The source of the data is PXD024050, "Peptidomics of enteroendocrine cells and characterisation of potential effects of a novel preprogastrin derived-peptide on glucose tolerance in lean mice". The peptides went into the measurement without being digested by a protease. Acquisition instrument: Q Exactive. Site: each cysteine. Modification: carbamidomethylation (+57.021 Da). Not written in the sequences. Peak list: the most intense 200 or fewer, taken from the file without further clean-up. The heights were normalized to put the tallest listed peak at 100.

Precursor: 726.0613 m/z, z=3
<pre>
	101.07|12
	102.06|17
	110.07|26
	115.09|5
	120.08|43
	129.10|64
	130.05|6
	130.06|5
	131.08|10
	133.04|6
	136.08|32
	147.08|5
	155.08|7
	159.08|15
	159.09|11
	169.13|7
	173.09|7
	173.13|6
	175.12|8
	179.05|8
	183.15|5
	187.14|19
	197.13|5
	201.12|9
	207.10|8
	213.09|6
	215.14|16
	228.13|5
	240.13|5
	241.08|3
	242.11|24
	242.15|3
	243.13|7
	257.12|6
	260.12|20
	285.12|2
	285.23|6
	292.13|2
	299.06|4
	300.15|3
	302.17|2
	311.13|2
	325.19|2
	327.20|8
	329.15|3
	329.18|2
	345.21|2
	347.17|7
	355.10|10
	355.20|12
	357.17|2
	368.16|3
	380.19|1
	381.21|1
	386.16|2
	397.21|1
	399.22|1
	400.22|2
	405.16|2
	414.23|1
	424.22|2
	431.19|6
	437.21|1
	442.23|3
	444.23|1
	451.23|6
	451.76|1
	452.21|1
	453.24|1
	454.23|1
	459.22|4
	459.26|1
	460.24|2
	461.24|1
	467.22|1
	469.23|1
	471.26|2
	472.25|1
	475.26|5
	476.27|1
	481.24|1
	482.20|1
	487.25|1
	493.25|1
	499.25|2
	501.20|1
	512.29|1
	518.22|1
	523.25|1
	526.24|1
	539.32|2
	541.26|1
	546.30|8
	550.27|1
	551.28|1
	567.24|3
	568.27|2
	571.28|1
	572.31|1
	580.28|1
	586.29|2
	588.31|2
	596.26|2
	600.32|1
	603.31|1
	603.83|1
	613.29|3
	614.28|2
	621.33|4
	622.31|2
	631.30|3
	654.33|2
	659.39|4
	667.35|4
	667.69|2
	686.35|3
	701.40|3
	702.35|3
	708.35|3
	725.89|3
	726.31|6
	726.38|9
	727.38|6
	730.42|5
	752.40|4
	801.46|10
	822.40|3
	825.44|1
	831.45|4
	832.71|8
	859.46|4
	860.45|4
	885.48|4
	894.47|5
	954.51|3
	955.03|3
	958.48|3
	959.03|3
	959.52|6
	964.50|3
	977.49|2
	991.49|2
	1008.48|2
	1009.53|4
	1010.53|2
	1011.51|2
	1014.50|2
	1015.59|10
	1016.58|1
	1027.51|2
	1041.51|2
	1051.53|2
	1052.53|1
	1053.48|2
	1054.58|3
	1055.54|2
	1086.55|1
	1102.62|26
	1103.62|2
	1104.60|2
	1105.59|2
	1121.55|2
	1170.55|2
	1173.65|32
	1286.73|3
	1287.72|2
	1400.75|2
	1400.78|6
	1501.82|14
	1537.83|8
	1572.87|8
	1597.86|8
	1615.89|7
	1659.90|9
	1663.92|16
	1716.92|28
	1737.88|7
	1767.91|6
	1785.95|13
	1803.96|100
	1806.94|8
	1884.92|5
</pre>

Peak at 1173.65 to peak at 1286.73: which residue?
Observed 113.08, residue mass 113.08, matched to leucine or isoleucine (L/I).

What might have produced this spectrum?
SATISGSATNLASLTAALAKGDR, probability 90%

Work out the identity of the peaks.
175.12: y(1)
347.17: y(3)
475.26: y(4)
546.30: y(5)
659.39: y(6)
730.42: y(7)
801.46: y(8)
451.76: y(9) 2+
1015.59: y(10)
1102.62: y(11)
1173.65: y(12)
1286.73: y(13)
1400.78: y(14)
1501.82: y(15)
1572.87: y(16)
1659.90: y(17)
1716.92: y(18)
1803.96: y(19)
959.03: y(20) 2+
1009.53: y(21) 2+
159.08: b(2)
260.12: b(3)
460.24: b(5)
329.15: y(3)-H2O
885.48: y(9)-NH3
1785.95: y(19)-H2O
242.11: b(3)-H2O
355.20: b(4)-H2O
442.23: b(5)-H2O
499.25: b(6)-H2O
586.29: b(7)-H2O
131.08: a(2)
155.08: internal AT-H2O
173.09: internal AT
173.13: internal IS-CO
187.14: internal TI-CO
197.13: internal TI-H2O
201.12: internal IS
215.14: internal TI
228.13: internal NL
302.17: internal TIS
327.20: internal AALA
329.18: internal TNL
400.22: internal ATNL
461.24: b(5) isotope
476.27: y(4) isotope
1016.58: y(10) isotope
1103.62: y(11) isotope